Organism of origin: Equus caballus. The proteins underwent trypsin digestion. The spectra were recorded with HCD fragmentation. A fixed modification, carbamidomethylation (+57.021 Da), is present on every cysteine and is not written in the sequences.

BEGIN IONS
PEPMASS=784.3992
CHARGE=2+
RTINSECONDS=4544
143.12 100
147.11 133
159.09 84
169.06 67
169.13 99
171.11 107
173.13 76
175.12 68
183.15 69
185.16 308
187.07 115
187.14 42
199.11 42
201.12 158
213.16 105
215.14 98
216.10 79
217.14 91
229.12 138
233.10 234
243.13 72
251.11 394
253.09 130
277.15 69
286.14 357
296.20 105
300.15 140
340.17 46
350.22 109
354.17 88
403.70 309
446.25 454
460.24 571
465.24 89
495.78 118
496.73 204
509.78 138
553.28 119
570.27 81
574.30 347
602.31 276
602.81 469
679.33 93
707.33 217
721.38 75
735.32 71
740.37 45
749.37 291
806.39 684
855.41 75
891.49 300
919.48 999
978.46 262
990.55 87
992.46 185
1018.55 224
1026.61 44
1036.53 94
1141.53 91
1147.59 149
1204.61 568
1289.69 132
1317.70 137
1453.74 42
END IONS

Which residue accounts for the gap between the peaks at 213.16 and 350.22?
Subtraction gives 137.06, which matches the residue mass of histidine (H) (137.06).

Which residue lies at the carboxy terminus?
Threonine, i.e. T.

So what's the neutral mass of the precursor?
1566.784 Da; that is (m/z − 1.00728) times 2.

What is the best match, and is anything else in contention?
VIHDHFGIVEGLMT [99%]

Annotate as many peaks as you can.
251.11  y2
213.16  b2
350.22  b3
465.24  b4
602.31  b5
749.37  b6
806.39  b7
403.70  b7^2
919.48  b8
460.24  b8^2
1018.55  b9
509.78  b9^2
1147.59  b10
574.30  b10^2
1204.61  b11
602.81  b11^2
1317.70  b12
233.10  y2-H2O
185.16  a2
721.38  a6
891.49  a8
990.55  a9
143.12  int. GI-CO
169.06  int. EG-H2O
171.11  int. GI
187.07  int. EG
201.12  int. VE-CO
229.12  int. VE
253.09  int. HD
286.14  int. VEG
300.15  int. EGL

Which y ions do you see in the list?
y2.

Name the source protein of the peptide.
Glyceraldehyde-3-phosphate dehydrogenase (GAPDH, F6YV40), residues 192 to 205; the same sequence is also encoded elsewhere (other genes: 4).